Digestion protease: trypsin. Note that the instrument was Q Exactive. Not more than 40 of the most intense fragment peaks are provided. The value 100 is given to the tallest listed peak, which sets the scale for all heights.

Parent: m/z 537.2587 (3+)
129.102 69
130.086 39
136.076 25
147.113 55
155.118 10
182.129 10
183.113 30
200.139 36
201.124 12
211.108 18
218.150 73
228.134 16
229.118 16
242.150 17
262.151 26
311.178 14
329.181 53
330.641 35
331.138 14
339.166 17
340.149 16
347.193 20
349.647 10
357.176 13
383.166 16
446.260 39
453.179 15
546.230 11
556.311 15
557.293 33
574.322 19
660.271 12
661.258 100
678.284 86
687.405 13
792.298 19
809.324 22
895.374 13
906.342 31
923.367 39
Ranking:
1) QN(+0.98)RYDMNIQVEAK, 0.98
Monoisotopic mass: 1608.7566 Da
Precursor error: -1.4 ppm
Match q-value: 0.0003
Observed mass: 1608.754 Da
Peak labels: {"y1-H2O": 129.102, "y1-NH3": 130.086, "imm. Y": 136.076, "y1": 147.113, "y2-H2O": 200.139, "y2-NH3": 201.124, "internal VE-H2O": 211.108, "y2": 218.150, "internal NI": 228.134, "internal VE": 229.118, "internal IQ": 242.150, "y3-H2O": 329.181, "b5-H2O++": 330.641, "internal QVE-H2O": 339.166, "y3": 347.193, "internal QVE": 357.176, "b3-NH3": 383.166, "y4": 446.260, "b7-H2O++": 453.179, "b4-NH3": 546.230, "y5-H2O": 556.311, "y5-NH3": 557.293, "y5": 574.322, "b5-H2O": 660.271, "b5-NH3": 661.258, "b5": 678.284, "y6": 687.405, "b6-NH3": 792.298, "b6": 809.324, "a7": 895.374, "b7-NH3": 906.342, "b7": 923.367}